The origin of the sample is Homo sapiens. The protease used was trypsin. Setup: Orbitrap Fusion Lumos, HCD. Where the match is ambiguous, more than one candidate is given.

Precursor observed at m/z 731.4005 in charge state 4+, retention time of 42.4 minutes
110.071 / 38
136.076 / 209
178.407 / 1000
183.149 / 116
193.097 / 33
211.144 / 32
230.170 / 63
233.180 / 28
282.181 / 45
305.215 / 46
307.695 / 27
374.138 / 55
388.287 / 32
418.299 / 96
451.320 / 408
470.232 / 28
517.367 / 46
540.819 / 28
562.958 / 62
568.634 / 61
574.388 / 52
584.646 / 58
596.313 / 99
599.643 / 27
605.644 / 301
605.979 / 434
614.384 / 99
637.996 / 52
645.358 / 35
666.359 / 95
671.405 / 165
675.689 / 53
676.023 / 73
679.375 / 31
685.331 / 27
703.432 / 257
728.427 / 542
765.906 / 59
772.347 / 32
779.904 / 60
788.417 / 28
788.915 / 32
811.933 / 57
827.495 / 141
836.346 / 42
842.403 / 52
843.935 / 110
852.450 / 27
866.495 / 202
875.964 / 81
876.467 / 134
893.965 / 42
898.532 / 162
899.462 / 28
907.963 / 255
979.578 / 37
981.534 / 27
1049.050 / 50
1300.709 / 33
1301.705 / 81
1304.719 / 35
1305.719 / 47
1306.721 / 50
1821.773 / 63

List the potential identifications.
(tmtpro)-IVGEYLTGM(ox)HHQQPIAVGGYK(tmtpro), very strong

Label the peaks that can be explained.
immonium H (110.071), immonium Y (136.076), int PI-CO (183.149), int PI (211.144), int PIA (282.181), whole tag (305.215), y2^2+ (307.695), b1 (418.299), y1 (451.320), b2 (517.367), b12^3+ (562.958), b3 (574.388), b13^3+ (605.644), b13^3+ iso1 (605.979), y2 (614.384), b14^3+ (637.996), y3 (671.405), b15^3+ (675.689), b15^3+ iso1 (676.023), b4 (703.432), y4 (728.427), b11^2+ (779.904), y5 (827.495), b12^2+ (843.935), b5 (866.495), y6 (898.532), b13^2+ (907.963), b6 (979.578)